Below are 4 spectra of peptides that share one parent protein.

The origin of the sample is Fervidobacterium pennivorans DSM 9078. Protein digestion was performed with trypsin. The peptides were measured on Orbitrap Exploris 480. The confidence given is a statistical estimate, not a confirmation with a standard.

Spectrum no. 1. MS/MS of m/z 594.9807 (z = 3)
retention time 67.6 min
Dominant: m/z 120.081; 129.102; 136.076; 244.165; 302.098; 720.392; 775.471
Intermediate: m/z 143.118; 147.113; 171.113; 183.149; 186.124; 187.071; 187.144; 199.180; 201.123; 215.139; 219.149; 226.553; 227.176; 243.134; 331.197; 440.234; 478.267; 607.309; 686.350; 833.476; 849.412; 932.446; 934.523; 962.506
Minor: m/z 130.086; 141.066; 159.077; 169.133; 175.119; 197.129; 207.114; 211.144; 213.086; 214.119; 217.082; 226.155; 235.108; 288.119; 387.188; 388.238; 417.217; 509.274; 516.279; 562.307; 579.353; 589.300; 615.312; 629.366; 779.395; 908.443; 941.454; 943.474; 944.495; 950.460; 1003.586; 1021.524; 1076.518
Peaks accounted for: 120.081 = immonium F; 129.102 = y1-H2O+; 130.086 = y1-NH3+; 136.076 = immonium Y; 147.113 = y1+; 186.124 = b2+; 187.144 = int TI-CO; 197.129 = int TI-H2O; 199.180 = int IL-CO; 207.114 = int AY-CO; 214.119 = int NV; 215.139 = int TI; 217.082 = int SE; 226.155 = y2-H2O+; 227.176 = int IL; 235.108 = int AY; 243.134 = int LE; 244.165 = y2+; 288.119 = int SEA; 331.197 = y3+; 387.188 = int VSEA; 478.267 = y4+; 589.300 = prec-NH3+++; 607.309 = y5+; 615.312 = b6+; 686.350 = b7+; 720.392 = y6+; 833.476 = y7+; 849.412 = b8+; 932.446 = b9-H2O+; 934.523 = y8+; 950.460 = b9+
Proposed sequence: GKNVSEAYTILEFSPK
Probability correct: 99%
Other contenders: none

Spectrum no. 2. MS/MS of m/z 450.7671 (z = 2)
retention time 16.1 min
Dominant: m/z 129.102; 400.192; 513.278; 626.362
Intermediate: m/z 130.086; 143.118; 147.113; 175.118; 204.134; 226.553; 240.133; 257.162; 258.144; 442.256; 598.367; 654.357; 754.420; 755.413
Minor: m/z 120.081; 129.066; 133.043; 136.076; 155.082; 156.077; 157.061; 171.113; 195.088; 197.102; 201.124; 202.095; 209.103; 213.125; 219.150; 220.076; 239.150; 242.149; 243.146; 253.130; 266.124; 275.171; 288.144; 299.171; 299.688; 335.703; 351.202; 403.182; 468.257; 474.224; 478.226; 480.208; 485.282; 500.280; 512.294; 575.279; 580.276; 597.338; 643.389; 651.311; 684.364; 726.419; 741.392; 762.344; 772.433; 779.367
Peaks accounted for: 129.102 = y1-H2O+; 130.086 = y1-NH3+; 147.113 = y1+; 197.102 = b2-NH3+; 242.149 = int IQ; 257.162 = y2-H2O+; 258.144 = y2-NH3+; 275.171 = y2+; 400.192 = b4+; 442.256 = prec-NH3++; 485.282 = a5+; 513.278 = b5+; 598.367 = a6+; 626.362 = b6+; 754.420 = b7+
Proposed sequence: GRADIIQK
Probability correct: 90%
Other contenders: none

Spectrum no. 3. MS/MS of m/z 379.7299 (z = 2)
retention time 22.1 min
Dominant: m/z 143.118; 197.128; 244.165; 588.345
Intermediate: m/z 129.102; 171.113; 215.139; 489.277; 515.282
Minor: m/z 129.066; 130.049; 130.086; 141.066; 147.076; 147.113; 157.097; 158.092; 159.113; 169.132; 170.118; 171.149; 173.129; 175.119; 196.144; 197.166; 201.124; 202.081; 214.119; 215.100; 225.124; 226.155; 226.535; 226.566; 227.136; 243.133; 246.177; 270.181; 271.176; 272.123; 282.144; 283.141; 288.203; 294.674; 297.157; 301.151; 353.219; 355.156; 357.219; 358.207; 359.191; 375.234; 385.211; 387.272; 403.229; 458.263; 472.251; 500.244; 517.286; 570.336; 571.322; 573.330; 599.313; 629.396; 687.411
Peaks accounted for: 143.118 = a2+; 158.092 = y1-NH3+; 171.113 = b2+; 173.129 = int SI-CO; 175.119 = y1+; 201.124 = int SI; 202.081 = int NS; 214.119 = int VN; 270.181 = b3+; 271.176 = y2-NH3+; 283.141 = int VNS-H2O; 288.203 = y2+; 294.674 = y5++; 301.151 = int VNS; 358.207 = y3-NH3+; 375.234 = y3+; 472.251 = y4-NH3+; 489.277 = y4+; 570.336 = y5-H2O+; 571.322 = y5-NH3+; 588.345 = y5+; 687.411 = y6+
Proposed sequence: AVVNSIR
Probability correct: 99%
Other contenders: none

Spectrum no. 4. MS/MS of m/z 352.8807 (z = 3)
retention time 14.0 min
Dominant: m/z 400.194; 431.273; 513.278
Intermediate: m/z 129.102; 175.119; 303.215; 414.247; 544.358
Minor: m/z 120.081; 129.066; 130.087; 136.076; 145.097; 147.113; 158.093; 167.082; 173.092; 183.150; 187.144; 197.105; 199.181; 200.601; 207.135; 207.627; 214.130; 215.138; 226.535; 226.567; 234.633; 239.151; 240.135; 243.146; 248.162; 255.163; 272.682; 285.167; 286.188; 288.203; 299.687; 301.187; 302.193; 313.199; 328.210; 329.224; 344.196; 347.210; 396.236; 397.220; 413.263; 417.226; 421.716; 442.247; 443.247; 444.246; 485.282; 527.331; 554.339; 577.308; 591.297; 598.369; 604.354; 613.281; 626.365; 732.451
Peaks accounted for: 158.093 = y1-NH3+; 175.119 = y1+; 197.105 = b2-NH3+; 200.601 = b4++; 207.627 = y3-NH3++; 214.130 = b2+; 272.682 = y4++; 285.167 = b3+; 286.188 = y2-NH3+; 303.215 = y2+; 329.224 = y5++; 400.194 = b4+; 413.263 = y3-H2O+; 414.247 = y3-NH3+; 431.273 = y3+; 485.282 = a5+; 513.278 = b5+; 527.331 = y4-NH3+; 544.358 = y4+; 598.369 = a6+; 626.365 = b6+
Proposed sequence: GRADIIQKR
Probability correct: 99%
Other contenders: none

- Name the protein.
  Large ribosomal subunit protein uL22 (rplV, H9UD92).

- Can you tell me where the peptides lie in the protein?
  AVVNSIR (47-53), GKNVSEAYTILEFSPK (54-69), GRADIIQK (119-126), GRADIIQKR (119-127).

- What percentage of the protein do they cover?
  Residues covered: 32; residues in the protein: 149; coverage: 21%.